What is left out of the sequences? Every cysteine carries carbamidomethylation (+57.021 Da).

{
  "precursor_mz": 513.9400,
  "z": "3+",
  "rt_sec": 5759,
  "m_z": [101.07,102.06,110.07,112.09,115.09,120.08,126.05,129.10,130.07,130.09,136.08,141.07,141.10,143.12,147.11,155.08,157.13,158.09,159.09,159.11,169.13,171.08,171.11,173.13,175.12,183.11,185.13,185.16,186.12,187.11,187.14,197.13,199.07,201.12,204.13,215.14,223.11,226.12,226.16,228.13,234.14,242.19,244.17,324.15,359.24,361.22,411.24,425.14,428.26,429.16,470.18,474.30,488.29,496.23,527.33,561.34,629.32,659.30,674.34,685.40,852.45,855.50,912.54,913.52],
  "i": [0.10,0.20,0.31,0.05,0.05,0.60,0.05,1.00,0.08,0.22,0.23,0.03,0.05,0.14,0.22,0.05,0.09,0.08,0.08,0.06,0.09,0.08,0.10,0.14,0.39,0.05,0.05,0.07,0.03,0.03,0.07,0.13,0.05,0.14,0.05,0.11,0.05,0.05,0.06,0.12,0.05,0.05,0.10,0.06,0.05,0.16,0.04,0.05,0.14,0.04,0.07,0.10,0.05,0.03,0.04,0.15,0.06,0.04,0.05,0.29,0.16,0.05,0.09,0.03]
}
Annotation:
m/z 102.06: a1
m/z 112.09: imm R-NH3
m/z 120.08: imm F
m/z 158.09: y1-NH3
m/z 175.12: y1
m/z 199.07: b2-H2O
m/z 361.22: y3
m/z 429.16: b4-H2O
m/z 474.30: y4
m/z 561.34: y5
m/z 674.34: b13-H2O++
m/z 852.45: y8
Likeliest peptide: ESETLKGSFSLSVR (probable)
Theoretical neutral mass: 1538.7940 Da | Error: +2.7 ppm | Matched intensity: 27% | Observed mass: 1538.798 Da | Residues whose order the peaks leave open: E1-K6, G7-F9, S12-V13

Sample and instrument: Sample origin: Homo sapiens. Recorded for this sample: material: peripheral blood mononuclear cells; treatment: inflammatory stimulation; extract: cytoplasmic protein fraction; method: Q Exactive, shotgun LC-MS/MS. The digestion used trypsin. Tandem mass spectra were obtained by HCD.